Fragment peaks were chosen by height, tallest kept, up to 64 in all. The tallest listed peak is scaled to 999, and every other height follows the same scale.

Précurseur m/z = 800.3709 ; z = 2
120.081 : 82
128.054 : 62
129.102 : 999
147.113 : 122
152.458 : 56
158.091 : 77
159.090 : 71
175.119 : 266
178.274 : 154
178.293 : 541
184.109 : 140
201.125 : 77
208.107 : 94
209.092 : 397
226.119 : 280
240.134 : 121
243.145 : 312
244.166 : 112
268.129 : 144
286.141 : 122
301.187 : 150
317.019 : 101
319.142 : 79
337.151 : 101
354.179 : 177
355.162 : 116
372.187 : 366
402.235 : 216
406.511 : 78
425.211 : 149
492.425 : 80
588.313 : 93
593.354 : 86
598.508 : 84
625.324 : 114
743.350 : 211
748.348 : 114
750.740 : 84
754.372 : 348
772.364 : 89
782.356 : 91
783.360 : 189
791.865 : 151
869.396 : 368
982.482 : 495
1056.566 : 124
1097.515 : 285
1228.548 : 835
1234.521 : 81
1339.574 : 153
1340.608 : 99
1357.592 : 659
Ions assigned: 175.119 [y1 +R], 425.211 [y3 +YS], 625.324 [y5 +SL], 754.372 [y6 +E], 869.396 [y7 +D], 982.482 [y8 +I], 1097.515 [y9 +D], 1228.548 [y10 +M], 1357.592 [y11 +E], 743.350 [y12 2+ +K], 243.145 [b2 +NK], 372.187 [b3 +E], 158.091 [y1-NH3], 1339.574 [y11-H2O], 226.119 [b2-NH3], 354.179 [b3-H2O], 355.162 [b3-NH3], 201.125 [int(SL)]
Interpretation: NKEMDIDESLYSR
Match confidence: 0.99
Could also be: nothing close
Molecular formula: C66H106N18O26S
Error: +1.6 ppm
Bonds covered: 10 of 12
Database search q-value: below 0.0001
Residues whose order the peaks leave open: S9-L10, Y11-S12

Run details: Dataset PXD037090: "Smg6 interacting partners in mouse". Organism(s): Mus musculus. Adult mouse testis lysate in nondenaturing buffer; IP with anti-SMG6, anti-SMG7 or rabbit IgG on Dynabeads Protein G; washed; nanoLC (C18, 30 min gradient) Orbitrap MS with HCD data-dependent acquisition. Sample conditions: material: chromatoid body from testis; genotype: Smg6 germ-cell conditional knockout (Ngn3-Cre); extract: DDX4 immunoprecipitation (chromatoid body isolation). Peptides were produced with trypsin as the protease. Measured on LTQ Orbitrap Elite (HCD).